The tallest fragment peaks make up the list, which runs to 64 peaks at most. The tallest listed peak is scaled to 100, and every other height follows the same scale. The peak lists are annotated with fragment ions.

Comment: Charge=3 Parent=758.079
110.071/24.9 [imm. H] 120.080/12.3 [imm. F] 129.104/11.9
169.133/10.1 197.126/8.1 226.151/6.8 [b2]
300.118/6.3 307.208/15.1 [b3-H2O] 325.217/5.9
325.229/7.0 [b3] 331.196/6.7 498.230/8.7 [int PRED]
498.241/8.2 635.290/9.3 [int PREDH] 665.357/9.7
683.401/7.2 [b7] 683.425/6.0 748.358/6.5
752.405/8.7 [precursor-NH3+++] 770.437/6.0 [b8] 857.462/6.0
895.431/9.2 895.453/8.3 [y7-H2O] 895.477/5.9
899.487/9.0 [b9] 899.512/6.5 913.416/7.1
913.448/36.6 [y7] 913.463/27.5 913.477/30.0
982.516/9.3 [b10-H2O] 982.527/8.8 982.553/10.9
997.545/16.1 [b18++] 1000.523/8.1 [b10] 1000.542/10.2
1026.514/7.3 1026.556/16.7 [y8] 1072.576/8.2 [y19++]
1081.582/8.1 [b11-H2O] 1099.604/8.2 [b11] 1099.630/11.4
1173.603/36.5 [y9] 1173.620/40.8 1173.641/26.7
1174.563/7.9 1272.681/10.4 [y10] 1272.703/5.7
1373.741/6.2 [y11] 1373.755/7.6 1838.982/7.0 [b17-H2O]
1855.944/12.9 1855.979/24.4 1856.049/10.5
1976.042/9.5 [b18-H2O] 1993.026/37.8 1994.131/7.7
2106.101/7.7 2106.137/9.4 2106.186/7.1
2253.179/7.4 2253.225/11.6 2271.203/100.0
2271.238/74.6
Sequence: KPVTTGVSETVFLPREDHLF
Estimated probability: 0.99
Modifications: none
Elemental formula: C104H162N26O31
Explained intensity: 33%
Backbone bonds with an ion: 11 of 19
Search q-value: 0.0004
Taxon: Homo sapiens
Measured neutral mass: 2271.215 Da
Order not shown by the fragments: T4-V7, P14-H18, L19-F20

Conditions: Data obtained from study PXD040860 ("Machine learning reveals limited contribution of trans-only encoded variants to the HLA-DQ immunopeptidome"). Species of origin: Homo sapiens. The sample: run type: fraction series; strain: IHW09060; material: HLA-homozygous B lymphoblastoid cells; medium: RPMI with 15% fetal bovine serum and sodium pyruvate; extract: HLA-DQ-bound peptides (SPVL3 antibody affinity eluate); fraction: RP-HPLC fraction 23. The experiment did not involve protease digestion of the sample. The measurements were made on TripleTOF 5600.